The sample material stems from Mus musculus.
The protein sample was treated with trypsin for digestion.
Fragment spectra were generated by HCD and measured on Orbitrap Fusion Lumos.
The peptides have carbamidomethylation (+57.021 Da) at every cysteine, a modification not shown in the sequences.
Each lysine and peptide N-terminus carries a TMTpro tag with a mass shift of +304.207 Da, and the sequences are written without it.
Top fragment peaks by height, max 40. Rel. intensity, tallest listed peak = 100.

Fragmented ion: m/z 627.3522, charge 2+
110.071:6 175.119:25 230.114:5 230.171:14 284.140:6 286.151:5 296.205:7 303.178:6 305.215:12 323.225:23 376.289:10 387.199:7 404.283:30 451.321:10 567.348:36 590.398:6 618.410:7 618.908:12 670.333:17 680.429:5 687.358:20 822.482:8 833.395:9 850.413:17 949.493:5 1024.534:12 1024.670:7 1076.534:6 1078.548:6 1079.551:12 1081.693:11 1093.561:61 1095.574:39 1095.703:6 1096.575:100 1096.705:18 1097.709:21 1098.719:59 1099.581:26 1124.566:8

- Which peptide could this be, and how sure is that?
  VYPWTQR
Est. probability: 95%

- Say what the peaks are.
  567.35: b2, 404.28: b1, 175.12: y1, 687.36: y5, 670.33: y5-NH3, 305.22: whole tag, 376.29: a1, 833.40: y6-NH3, 387.20: y3-NH3, 303.18: y2, 286.15: y2-NH3